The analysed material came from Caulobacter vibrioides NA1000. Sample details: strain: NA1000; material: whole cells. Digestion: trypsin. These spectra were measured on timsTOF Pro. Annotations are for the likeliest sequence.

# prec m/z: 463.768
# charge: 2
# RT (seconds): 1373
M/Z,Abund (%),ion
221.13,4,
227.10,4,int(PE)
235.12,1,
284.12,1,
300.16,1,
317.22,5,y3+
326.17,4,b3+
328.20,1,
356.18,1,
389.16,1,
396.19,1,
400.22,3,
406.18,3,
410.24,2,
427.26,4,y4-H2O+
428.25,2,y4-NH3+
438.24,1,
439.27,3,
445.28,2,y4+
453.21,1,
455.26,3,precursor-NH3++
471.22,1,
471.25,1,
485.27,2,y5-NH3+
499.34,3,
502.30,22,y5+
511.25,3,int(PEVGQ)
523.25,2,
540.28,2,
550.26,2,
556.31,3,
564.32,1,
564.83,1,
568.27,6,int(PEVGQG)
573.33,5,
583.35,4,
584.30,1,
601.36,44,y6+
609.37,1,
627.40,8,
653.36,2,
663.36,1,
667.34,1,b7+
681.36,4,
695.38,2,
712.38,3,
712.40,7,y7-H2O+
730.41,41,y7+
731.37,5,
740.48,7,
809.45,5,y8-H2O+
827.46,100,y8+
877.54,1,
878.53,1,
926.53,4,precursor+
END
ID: VPEVGQGIK
Reliability: 99%
Modified residues: none; Molecular formula: C41H71N11O13; Calculated mass: 925.5233 Da; Share of listed intensity explained: 75%; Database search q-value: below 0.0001; Protein: Membrane-bound aldehyde dehydrogenase, large subunit (CCNA_02352, A0A0H3CA84); Organism: Caulobacter vibrioides